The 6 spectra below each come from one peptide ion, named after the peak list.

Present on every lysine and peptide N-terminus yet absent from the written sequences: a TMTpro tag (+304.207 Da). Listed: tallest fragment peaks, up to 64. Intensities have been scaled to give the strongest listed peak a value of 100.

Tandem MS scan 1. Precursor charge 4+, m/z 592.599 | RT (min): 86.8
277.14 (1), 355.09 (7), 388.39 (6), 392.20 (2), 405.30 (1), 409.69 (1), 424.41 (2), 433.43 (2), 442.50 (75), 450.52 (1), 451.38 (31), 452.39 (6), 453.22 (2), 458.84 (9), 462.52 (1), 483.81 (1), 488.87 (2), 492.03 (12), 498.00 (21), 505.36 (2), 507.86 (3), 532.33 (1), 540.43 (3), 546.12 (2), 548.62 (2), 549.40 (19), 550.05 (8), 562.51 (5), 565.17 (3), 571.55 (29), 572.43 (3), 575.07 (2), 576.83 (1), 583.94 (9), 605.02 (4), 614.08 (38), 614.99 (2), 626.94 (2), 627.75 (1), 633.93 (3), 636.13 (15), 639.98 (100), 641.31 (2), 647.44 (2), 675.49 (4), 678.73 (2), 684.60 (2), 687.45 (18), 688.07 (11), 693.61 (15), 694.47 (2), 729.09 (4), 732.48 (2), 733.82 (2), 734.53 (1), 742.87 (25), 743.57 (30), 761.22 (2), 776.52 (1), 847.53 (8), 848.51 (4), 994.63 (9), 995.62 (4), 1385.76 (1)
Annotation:
* 392.20 = b1
* 433.43 = y1-H2O
* 442.50 = y2++
* 451.38 = y1
* 452.39 = y1 M+1
* 458.84 = y6+++
* 492.03 = y3++
* 498.00 = b7++
* 505.36 = b2
* 507.86 = y7+++
* 546.12 = y8+++
* 549.40 = y4++
* 565.17 = y9+++
* 571.55 = b8++
* 614.08 = y5++
* 636.13 = b9++
* 675.49 = b4
* 687.45 = y6++
* 693.61 = b10++
* 742.87 = b11++
* 761.22 = y7++
* 847.53 = b6
* 848.51 = b6 M+1
* 994.63 = b7
* 995.62 = b7 M+1
* 1385.76 = b10
Best match: SLGLGDFFEDVKK
Estimated confidence: 99%
Calculated mass: 2366.3667 Da | Cleavages seen: 11 of 12

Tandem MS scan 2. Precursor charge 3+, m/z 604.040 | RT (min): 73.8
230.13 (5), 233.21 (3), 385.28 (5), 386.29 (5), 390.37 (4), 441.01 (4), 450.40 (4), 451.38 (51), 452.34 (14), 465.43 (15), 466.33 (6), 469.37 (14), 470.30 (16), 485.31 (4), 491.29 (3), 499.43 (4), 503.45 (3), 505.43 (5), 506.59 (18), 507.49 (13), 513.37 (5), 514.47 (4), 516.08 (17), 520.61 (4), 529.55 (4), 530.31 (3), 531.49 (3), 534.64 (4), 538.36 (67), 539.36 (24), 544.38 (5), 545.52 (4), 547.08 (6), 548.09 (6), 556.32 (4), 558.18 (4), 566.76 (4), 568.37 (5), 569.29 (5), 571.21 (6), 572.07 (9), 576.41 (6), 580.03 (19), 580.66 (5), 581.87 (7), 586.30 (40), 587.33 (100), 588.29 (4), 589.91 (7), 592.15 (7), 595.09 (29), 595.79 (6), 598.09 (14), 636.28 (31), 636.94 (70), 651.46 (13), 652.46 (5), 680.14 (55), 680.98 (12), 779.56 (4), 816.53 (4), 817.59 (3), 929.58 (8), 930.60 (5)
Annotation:
* 441.01 = y5++
* 451.38 = y1
* 452.34 = y1 M+1
* 465.43 = b6++
* 505.43 = b2
* 516.08 = b7++
* 538.36 = y2
* 539.36 = y2 M+1
* 580.03 = b8++
* 598.09 = p-H2O+++
* 636.28 = b9++
* 651.46 = y3
* 652.46 = y3 M+1
* 680.14 = b10++
* 779.56 = y4
* 816.53 = b5
* 929.58 = b6
* 930.60 = b6 M+1
Best match: VTPVDITQLSK picked at isotope +1
Estimated confidence: 99%
Calculated mass: 1808.0904 Da | Cleavages seen: 7 of 10

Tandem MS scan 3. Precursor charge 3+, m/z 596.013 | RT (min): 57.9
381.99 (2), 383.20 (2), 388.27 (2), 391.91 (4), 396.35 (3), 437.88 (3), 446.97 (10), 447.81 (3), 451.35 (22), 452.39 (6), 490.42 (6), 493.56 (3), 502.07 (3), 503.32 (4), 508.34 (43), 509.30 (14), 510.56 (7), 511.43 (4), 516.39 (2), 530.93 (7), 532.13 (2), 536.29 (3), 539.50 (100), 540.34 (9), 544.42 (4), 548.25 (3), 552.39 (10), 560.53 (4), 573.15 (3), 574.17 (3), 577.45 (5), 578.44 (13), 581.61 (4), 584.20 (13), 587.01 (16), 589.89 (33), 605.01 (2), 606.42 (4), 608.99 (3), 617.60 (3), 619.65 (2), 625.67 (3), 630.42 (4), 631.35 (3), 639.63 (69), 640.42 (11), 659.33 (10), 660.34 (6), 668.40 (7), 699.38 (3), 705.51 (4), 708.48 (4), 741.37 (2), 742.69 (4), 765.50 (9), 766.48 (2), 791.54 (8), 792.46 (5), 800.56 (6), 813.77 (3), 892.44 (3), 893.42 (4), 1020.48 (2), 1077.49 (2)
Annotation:
* 446.97 = b6++
* 451.35 = y1
* 452.39 = y1 M+1
* 508.34 = y2
* 509.30 = y2 M+1
* 539.50 = b8++
* 578.44 = y3-NH3
* 587.01 = b9-H2O++
* 589.89 = p-H2O+++
* 639.63 = b10++
* 659.33 = b11-H2O++ or b11-NH3++
* 705.51 = y11++
* 708.48 = y4
* 765.50 = y5
* 766.48 = y5 M+1
* 791.54 = b5
* 792.46 = b5 M+1
* 892.44 = b6
* 893.42 = y6
* 1020.48 = b7
* 1077.49 = b8
Best match: ANVAMTQGLSGK picked at isotope +1
Estimated confidence: 99%
Calculated mass: 1784.0111 Da | Cleavages seen: 7 of 11 | From protein: Calcium-dependent secretion activator (Cadps, Q9NHE5)

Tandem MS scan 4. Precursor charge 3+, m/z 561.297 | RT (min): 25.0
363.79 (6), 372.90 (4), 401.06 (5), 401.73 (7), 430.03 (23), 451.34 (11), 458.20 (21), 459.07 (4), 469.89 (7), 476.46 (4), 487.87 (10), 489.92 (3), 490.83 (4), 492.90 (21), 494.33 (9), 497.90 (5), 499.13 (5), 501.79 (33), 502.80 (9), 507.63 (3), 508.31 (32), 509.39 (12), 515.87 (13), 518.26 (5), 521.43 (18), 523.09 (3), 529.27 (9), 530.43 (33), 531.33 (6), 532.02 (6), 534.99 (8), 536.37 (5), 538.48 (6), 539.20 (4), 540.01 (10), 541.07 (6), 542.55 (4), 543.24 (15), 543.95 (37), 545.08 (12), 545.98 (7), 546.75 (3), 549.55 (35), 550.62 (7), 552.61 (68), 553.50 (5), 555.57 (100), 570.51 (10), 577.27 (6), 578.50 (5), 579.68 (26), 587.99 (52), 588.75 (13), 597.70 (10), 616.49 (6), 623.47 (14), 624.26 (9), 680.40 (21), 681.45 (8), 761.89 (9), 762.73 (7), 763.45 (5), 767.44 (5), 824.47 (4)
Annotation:
* 430.03 = b7++
* 451.34 = y1
* 458.20 = b8++
* 469.89 = y8++
* 492.90 = b9-H2O++
* 501.79 = b9++
* 508.31 = y2
* 509.39 = y2 M+1
* 521.43 = b10-H2O++
* 529.27 = b2
* 530.43 = b10++
* 555.57 = p-H2O+++
* 587.99 = b11++
* 623.47 = y3
* 680.40 = y4
* 681.45 = y4 M+1
* 767.44 = y5
* 824.47 = y6
Best match: SHGTGGGGSGN[+0.9840]GK
Estimated confidence: 98%
Calculated mass: 1680.8677 Da | Cleavages seen: 8 of 12 | From protein: Splicing factor SRp54 (Srp54, O61646)

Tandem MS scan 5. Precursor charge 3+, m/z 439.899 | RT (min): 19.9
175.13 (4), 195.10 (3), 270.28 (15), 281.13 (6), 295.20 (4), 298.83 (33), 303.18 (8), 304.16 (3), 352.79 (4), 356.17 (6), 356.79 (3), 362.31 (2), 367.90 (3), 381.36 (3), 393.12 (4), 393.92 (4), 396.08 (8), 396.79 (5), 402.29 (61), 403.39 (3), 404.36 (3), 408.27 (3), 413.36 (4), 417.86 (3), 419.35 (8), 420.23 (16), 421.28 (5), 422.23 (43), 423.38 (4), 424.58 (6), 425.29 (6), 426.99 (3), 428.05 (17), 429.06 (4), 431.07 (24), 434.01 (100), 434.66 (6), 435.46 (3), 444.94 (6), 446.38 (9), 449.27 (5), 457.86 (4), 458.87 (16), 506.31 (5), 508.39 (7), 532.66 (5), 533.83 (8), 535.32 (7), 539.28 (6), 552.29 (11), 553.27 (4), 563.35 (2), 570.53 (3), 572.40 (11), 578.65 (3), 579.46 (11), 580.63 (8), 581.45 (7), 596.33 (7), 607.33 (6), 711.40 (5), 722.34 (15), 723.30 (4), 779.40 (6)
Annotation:
* 175.13 = y1
* 270.28 = y4++
* 298.83 = y5++
* 303.18 = y2
* 356.17 = y6++
* 362.31 = b1
* 402.29 = y3
* 403.39 = y3 M+1
* 434.01 = p-H2O+++
* 449.27 = b2
* 458.87 = b7++
* 506.31 = b3
* 539.28 = y4
* 572.40 = b9++
* 596.33 = y5
* 607.33 = b4
* 711.40 = y6
* 722.34 = b5
* 723.30 = b5 M+1
* 779.40 = b6
Best match: GSGTN[+0.9840]GHVQR
Estimated confidence: 99%
Calculated mass: 1316.6758 Da | Cleavages seen: 9 of 9 | From protein: Serine-arginine repetitive matrix 2/3/4, isoform F (Srrm234, A8JNI2)

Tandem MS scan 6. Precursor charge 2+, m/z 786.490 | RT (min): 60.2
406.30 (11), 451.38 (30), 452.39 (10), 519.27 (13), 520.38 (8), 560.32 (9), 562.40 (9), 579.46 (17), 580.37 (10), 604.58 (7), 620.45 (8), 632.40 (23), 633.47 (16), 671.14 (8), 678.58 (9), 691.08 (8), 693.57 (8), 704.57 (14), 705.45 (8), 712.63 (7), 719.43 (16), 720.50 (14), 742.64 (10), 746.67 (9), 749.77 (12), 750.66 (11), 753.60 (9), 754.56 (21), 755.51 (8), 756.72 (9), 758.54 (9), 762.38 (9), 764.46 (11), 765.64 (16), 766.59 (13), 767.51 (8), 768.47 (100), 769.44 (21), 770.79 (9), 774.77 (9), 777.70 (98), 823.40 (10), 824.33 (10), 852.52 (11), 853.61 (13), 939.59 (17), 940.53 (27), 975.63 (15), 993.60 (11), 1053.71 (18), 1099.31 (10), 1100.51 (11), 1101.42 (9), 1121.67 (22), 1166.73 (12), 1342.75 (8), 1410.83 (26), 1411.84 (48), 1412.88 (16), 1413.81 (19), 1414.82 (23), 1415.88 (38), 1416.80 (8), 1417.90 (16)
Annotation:
* 406.30 = b1
* 451.38 = y1
* 452.39 = y1 M+1
* 519.27 = b2
* 562.40 = y2-NH3
* 579.46 = y2
* 604.58 = a3
* 632.40 = b3
* 678.58 = y3
* 719.43 = b4
* 765.64 = y4
* 852.52 = y5
* 939.59 = y6
Best match: TLLSSSVQK picked at isotope +1
Estimated confidence: 85%
Alternative assignments: TLLSSSVQ[+0.9840]K, 15%
Deamidation and a 13C precursor both add about 1 Da.
Calculated mass: 1569.9587 Da | Cleavages seen: 8 of 8 | From protein: Eukaryotic translation initiation factor 4G1, isoform B (eIF4G1, A8DZ29)

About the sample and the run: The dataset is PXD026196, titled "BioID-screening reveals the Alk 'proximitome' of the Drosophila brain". organism=Drosophila melanogaster. The study maps proteins in proximity to the receptor tyrosine kinase Alk in the Drosophila larval brain by in vivo proximity labelling with BirA*, TurboID and miniTurbo fused to endogenous Alk via CRISPR/Cas9 knock-in. Biotinylated proteins were enriched on streptavidin and quantified by multiplexed TMTpro LC-MS/MS against control brains. The sample: material: larval brain; extract: streptavidin pull-down of biotinylated proteins. Enzymatic digestion was performed using trypsin. Instrument = Orbitrap Fusion Lumos; fragmentation = CID. Fragment masses are of low resolution, good to about 0.5 m/z.